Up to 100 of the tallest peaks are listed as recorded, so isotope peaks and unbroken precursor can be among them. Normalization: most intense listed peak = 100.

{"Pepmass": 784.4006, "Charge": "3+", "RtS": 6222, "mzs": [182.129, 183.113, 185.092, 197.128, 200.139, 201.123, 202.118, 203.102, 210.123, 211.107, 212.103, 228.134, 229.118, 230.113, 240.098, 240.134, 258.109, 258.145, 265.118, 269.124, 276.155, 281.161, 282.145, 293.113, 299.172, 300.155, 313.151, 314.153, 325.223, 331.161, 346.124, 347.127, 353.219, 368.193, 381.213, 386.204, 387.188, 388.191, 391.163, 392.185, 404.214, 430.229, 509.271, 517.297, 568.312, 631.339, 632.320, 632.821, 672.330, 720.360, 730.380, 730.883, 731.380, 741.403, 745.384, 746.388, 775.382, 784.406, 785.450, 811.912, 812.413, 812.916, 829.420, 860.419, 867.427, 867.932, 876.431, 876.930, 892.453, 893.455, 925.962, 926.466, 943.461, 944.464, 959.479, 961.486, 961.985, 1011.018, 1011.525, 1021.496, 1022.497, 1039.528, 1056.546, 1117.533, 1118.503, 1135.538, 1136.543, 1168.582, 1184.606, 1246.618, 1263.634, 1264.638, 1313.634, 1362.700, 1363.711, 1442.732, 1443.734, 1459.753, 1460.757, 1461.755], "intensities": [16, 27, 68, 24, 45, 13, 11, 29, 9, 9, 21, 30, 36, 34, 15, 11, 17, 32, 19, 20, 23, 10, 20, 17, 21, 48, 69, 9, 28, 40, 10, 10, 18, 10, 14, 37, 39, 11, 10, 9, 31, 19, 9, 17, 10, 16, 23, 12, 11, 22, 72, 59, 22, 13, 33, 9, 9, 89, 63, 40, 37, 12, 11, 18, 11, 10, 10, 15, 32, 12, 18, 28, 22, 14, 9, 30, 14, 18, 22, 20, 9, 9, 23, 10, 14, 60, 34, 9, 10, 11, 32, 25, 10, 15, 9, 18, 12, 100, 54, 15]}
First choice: TTQVAVEYPVKNEFNNIQEK
Confidence: firm, 99%
Not ruled out: -
Elemental formula: C104H163N27O35
Calculated mass: 2350.1805 Da
Share of listed intensity explained: 79%
Bond coverage: 16 of 19
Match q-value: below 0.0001
Protein's organism: Chlorobaculum tepidum
Precursor neutral mass: 2350.180 Da
Order not fixed by the main ion series: Y8-P9, E19-K20
Peak annotations:
185.092	b2-H2O
197.128	int PV
200.139	int QV-CO
201.123	int VE-CO
202.118	int TQ-CO
203.102	b2
211.107	int VE-H2O
212.103	int TQ-H2O
228.134	int QV
229.118	int VE
230.113	int TQ
240.098	int QE-H2O
258.109	int QE
258.145	y2-H2O
265.118	int EY-CO
276.155	y2
282.145	int AVE-H2O
293.113	int EY
299.172	int QVA
300.155	int AVE
313.151	b3-H2O
314.153	b3-H2O M+1
325.223	int PVK
331.161	b3
386.204	y3-H2O
387.188	y3-NH3
388.191	y3-NH3 M+1
391.163	int NEF
392.185	int VEY
404.214	y3
430.229	b4
517.297	y4
568.312	int PVKNE
631.339	y5
632.320	y10(2+)
632.821	y10(2+) M+1
730.380	b13(2+)
730.883	b13(2+) M+1
731.380	b13(2+) M+2
745.384	y6
746.388	y6 M+1
784.406	precursor(3+)
811.912	y13(2+)
812.413	y13(2+) M+1
812.916	y13(2+) M+2
867.427	y14-H2O(2+)
867.932	y14-H2O(2+) M+1
876.431	y14(2+)
876.930	y14(2+) M+1
925.962	y15(2+)
926.466	y15(2+) M+1
961.486	y16(2+)
961.985	y16(2+) M+1
1011.018	y17(2+)
1011.525	y17(2+) M+1
1021.496	y8
1022.497	y8 M+1
1117.533	y9-H2O
1118.503	y9-NH3
1135.538	y9
1136.543	y9 M+1
1246.618	y10-NH3
1263.634	y10
1264.638	y10 M+1
1362.700	y11
1363.711	y11 M+1
1459.753	b13
1460.757	b13 M+1
1461.755	b13 M+2

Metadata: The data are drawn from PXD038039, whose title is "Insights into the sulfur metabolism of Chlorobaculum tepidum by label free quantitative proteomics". The sample under study is from Chlorobaculum tepidum TLS. Sample details: material: whole cell lysate; time: 40 hours post incubation. Proteins were cut into peptides with trypsin. Fragmented by HCD.